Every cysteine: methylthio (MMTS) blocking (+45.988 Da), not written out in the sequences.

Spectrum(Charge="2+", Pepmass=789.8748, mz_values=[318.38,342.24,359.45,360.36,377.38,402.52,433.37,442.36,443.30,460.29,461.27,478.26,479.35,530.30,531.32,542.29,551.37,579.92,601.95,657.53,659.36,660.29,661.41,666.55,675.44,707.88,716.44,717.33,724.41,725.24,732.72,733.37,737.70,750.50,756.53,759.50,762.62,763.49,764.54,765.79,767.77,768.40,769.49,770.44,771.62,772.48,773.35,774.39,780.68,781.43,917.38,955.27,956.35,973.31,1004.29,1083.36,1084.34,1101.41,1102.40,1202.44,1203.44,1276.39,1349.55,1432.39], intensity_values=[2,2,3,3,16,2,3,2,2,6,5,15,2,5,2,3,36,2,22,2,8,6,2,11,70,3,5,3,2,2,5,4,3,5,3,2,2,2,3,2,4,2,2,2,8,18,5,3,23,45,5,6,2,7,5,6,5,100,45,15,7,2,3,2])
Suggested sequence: NDFTPSEEEQVRK (99%)
Error: +1.8 ppm | Intensity explained: 67% | Bond coverage: 7 of 12 | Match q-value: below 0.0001 | Protein's organism: Bemisia tabaci | Measured neutral mass: 1577.735 Da | Residues the ladder does not order: N1-D2, P5-S6, Q10-V11, R12-K13
Identified fragments: 530.30 = y4+, 659.36 = y5+, 917.38 = y7+, 1101.41 = y9+, 551.37 = y9++, 1202.44 = y10+, 601.95 = y10++, 1349.55 = y11+, 675.44 = y11++, 377.38 = b3+, 478.26 = b4+, 1276.39 = b11+, 1083.36 = y9-H2O+, 666.55 = y11-H2O++, 460.29 = b4-H2O+, 780.68 = prec-H2O++, 479.35 = b4+ iso1, 531.32 = y4+ iso1, 1084.34 = y9-H2O+ iso1, 1102.40 = y9+ iso1, 1203.44 = y10+ iso1

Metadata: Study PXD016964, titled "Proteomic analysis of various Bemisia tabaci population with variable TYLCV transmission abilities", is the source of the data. The sample comes from Bemisia tabaci. Cleaved with trypsin. The peptides were measured on LTQ Orbitrap Velos. Low-resolution MS/MS; allow 0.5 m/z on fragment masses.